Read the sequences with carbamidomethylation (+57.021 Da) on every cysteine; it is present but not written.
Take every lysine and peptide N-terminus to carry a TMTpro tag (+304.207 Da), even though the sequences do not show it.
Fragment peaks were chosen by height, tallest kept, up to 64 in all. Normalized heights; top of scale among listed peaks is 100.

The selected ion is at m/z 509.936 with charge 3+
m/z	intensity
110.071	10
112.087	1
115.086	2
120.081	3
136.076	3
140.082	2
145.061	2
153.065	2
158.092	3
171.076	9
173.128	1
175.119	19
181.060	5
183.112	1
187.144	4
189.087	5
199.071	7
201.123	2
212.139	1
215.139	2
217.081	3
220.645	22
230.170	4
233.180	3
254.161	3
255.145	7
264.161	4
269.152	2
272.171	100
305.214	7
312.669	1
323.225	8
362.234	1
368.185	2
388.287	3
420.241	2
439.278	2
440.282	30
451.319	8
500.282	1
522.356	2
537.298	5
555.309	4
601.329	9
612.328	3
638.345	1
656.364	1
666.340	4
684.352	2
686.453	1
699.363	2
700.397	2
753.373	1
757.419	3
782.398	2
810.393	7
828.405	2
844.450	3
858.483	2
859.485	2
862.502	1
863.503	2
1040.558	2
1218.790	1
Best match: ESYSGVTLDPR
Estimated confidence: 0.99
Theoretical neutral mass: 1526.7901 Da
Species: Homo sapiens
Observed mass: 1526.786 Da
Order taken from the database: E1-Y3, L8-D9
Assignments: 112.087: immonium R-NH3 | 136.076: immonium Y | 145.061: int. SG | 158.092: y1-NH3 | 173.128: int. VT-CO | 175.119: y1 | 183.112: int. VT-H2O | 187.144: int. TL-CO | 201.123: int. VT | 215.139: int. TL | 254.161: y2-H2O | 255.145: y2-NH3 | 272.171: y2 | 305.214: intact tag | 500.282: y4 | 601.329: y5 | 666.340: b3-H2O | 684.352: b3 | 700.397: y6 | 753.373: b4-H2O | 757.419: y7 | 810.393: b5-H2O | 828.405: b5 | 844.450: y8

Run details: organism=Homo sapiens. The enzyme used for digestion was trypsin. Recorded with HCD fragmentation (instrument: Orbitrap Exploris 480).